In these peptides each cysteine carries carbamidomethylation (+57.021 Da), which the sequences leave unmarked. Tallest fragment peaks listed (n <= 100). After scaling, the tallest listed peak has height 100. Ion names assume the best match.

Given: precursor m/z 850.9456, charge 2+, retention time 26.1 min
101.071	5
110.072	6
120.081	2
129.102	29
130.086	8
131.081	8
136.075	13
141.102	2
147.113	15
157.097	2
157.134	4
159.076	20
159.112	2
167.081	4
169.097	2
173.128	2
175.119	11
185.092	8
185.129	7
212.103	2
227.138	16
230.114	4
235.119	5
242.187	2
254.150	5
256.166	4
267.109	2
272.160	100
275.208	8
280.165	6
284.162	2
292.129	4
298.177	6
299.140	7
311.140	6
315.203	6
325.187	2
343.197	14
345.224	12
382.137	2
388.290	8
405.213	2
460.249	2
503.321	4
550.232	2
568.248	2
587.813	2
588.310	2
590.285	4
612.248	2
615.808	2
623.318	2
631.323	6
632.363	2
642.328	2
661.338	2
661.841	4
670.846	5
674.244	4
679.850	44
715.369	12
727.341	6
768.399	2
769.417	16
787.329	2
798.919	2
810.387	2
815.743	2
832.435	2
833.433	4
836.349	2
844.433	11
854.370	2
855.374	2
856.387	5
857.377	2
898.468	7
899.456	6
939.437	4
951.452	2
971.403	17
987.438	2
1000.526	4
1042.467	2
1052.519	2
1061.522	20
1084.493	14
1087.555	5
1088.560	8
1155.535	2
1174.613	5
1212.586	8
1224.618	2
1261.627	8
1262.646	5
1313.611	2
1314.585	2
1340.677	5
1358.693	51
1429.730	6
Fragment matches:
y1 +K	147.113
y2 +K	275.208
y3 +I	388.290
y4 +D	503.321
y5 +E	632.363
y6 +H	769.417
y7 +E	898.468
y8 +Y	1061.522
y9 +I	1174.613
y9^2+	587.813
y10 +S	1261.627
y10^2+	631.323
y11 +P	1358.693
y11^2+	679.850
y12 +A	1429.730
y12^2+	715.369
b2 +SA	159.076
b3 +L	272.160
b4 +A	343.197
b12	1313.611
y1-18	129.102
y1-17	130.086
y11-18	1340.677
y11-18^2+	670.846
y14-17^2+	798.919
b3-18	254.150
b4-18	325.187
a2	131.081
a4	315.203
int. AP-28	141.102
int. PS-28	157.097
int. AL-28	157.134
int. PS-18	167.081
int. AP	169.097
int. PS	185.092
int. AL	185.129
int. IK	242.187
int. ALA	256.166
int. EH	267.109
int. PSI-18	280.165
int. PSI	298.177
int. HED	382.137
int. PSIYE	590.285
int. PSIYEH	727.341
imm. H	110.072
imm. Y	136.075
y9^2+ 13C	588.310
Putative peptide: SALAPSIYEHEDIKK
Probability: 0.99
PTMs: none
Formula: C76H121N19O25
Calculated mass: 1699.8781 Da
Matched intensity: 69%
Cleavages seen: 13 of 14
Protein match: DNA replication licensing factor MCM4 (MCM4, P33991)
Position in protein: 464-478
Observed mass: 1699.877 Da
Stretches of unproven order: S1-A2
Likely also present: DSSSPHSGVPAEVLCR, charge 2, m/z 849.40; its peaks: y1 175.119, y7 844.433, y9 1000.526, y10 1087.555, y11 1224.618

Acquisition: The sample was prepared from Homo sapiens. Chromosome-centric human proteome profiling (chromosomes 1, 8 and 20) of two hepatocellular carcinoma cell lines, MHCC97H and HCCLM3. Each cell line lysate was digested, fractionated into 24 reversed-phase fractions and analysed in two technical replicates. Conditions of this sample: run type: fraction series; strain: MHCC97H; material: cells; health: hepatocellular carcinoma; method: Q Exactive, data-dependent LC-MS/MS. Fragmentation was done with HCD.